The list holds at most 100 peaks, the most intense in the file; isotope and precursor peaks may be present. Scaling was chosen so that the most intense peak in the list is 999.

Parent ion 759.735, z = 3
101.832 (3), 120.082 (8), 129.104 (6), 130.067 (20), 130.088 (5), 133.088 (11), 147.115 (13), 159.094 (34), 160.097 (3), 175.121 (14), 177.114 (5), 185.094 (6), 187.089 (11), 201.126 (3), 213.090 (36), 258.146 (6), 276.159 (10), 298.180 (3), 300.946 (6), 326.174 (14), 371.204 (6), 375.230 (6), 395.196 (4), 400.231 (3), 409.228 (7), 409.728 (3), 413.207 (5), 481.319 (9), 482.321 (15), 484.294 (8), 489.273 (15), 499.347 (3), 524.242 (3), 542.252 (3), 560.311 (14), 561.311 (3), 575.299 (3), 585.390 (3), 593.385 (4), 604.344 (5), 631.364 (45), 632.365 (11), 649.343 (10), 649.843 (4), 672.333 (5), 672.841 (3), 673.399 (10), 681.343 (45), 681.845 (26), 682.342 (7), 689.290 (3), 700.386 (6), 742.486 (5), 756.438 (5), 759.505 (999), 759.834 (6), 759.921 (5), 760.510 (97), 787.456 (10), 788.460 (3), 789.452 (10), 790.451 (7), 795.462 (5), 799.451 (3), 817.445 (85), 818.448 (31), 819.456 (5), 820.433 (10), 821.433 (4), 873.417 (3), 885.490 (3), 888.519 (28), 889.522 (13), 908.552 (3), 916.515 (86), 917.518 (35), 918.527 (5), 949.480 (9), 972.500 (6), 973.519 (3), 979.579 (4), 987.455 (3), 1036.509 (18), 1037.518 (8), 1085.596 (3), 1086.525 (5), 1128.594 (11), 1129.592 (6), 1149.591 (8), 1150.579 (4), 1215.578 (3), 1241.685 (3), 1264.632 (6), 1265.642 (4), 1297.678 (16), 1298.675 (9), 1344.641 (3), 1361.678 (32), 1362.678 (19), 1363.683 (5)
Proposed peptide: RVDLFWVPDLSEM[Oxidation]LANVEK (99%)
Calculated monoisotopic mass: 2276.1511 Da
Intensity explained: 40%
Bond coverage: 16 of 18
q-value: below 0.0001
Order not shown by the fragments: R1-D3
Labelled peaks:
916.515,b7
817.445,b6
631.364,b5
681.343,y12²⁺
213.090,internal PD
917.518,b7 13C
159.094,imm. W
1361.678,y12
818.448,b6 13C
888.519,a7
681.845,y12²⁺ 13C
1362.678,y12 13C
1036.509,y9
1297.678,y12-CH4SO
489.273,y4
560.311,y5
326.174,internal PDL
147.115,y1
889.522,a7 13C
632.365,b5 13C
1128.594,b9
820.433,y7
276.159,y2
789.452,a6
673.399,y6
649.343,y12-CH4SO²⁺
949.480,y8
1298.675,y12-CH4SO 13C
1037.518,y9 13C
120.082,imm. F
484.294,b4
1149.591,y10
409.228,b6²⁺
790.451,a6 13C
682.342,y12²⁺ 13C2
258.146,y2-H2O
1264.632,y11
129.104,y1-H2O
375.230,y3
185.094,internal PD-CO
371.204,b3
1129.592,b9 13C
1363.683,y12 13C2
413.207,internal PDLS
130.088,y1-NH3
819.456,b6 13C2
756.438,y7-CH4SO
918.527,b7 13C2
672.333,y12-H2O²⁺
649.843,y12-CH4SO²⁺ 13C
1265.642,y11 13C
821.433,y7 13C
542.252,internal PDLSE
561.311,y5 13C
672.841,y12-H2O²⁺ 13C
409.728,b6²⁺ 13C
201.126,internal LS
1085.596,y10-CH4SO
1241.685,b10
160.097,imm. W 13C
575.299,y10²⁺
1344.641,y12-NH3
689.290,internal PDLSEM[Oxidation]

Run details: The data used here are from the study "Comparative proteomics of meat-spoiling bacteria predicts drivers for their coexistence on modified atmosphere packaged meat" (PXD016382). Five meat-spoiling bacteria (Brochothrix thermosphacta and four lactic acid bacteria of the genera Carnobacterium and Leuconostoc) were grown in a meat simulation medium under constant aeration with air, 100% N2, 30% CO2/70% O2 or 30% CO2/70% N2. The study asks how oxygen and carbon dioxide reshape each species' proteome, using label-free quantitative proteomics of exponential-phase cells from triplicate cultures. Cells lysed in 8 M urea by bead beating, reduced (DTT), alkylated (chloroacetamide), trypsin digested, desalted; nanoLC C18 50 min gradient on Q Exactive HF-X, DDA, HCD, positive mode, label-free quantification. Sample details: material: bacterial cells; medium: meat simulation medium; time: exponential growth phase. Protein digestion was performed with trypsin. MS instrument: Q Exactive HF-X | fragmentation: HCD.